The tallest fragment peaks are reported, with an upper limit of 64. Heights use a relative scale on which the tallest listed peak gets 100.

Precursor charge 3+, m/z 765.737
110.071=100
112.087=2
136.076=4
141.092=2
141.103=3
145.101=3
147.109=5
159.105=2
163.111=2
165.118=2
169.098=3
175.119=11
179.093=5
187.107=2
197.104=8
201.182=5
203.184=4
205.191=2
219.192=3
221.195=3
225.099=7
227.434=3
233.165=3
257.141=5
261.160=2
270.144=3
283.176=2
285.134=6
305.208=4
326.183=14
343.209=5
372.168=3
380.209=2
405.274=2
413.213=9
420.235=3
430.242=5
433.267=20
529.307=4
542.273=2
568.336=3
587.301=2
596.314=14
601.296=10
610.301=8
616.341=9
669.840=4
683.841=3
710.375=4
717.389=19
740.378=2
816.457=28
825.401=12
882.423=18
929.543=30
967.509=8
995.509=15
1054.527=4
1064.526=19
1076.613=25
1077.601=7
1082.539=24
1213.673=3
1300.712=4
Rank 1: [+304.2054]-QYNDGLSHFIVTSVSPAR (prob. 99%)
PTMs: an iTRAQ 8-plex tag on the N-terminus
Formula: C95[13C]7H159N28[15N]O31
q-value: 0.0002
From protein: Laminin subunit alpha-4 (LAMA4, A0A452FAG1)
Precursor neutral mass: 2294.189 Da
Identified fragments:
immonium H: 110.071
immonium R-NH3: 112.087
immonium Y: 136.076
PA-CO internal: 141.103
PA internal: 169.098
y1: 175.119
SV internal: 187.107
SH-CO internal: 197.104
SH internal: 225.099
FI-CO internal: 233.165
HF-CO internal: 257.141
FI internal: 261.160
HF internal: 285.134
y3-NH3: 326.183
y3: 343.209
SHF internal: 372.168
a1: 405.274
y4-NH3: 413.213
y4: 430.242
b1: 433.267
y5: 529.307
a2: 568.336
b8-H2O^2: 601.296
b8^2: 610.301
y6: 616.341
b9^2: 683.841
b3: 710.375
y7: 717.389
b10^2: 740.378
y8: 816.457
b4: 825.401
b5: 882.423
y9: 929.543
a6: 967.509
b6: 995.509
b7-H2O: 1064.526
y10: 1076.613
b7: 1082.539
y11: 1213.673
y12: 1300.712

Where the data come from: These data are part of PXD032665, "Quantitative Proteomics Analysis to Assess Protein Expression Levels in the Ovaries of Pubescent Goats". The sample was taken from Capra hircus. Conditions of this sample: strain: Anhui white goat; material: ovary; itraq mix: prepubertal and pubertal ovaries. The digesting enzyme was trypsin. Instrument used: Q Exactive HF.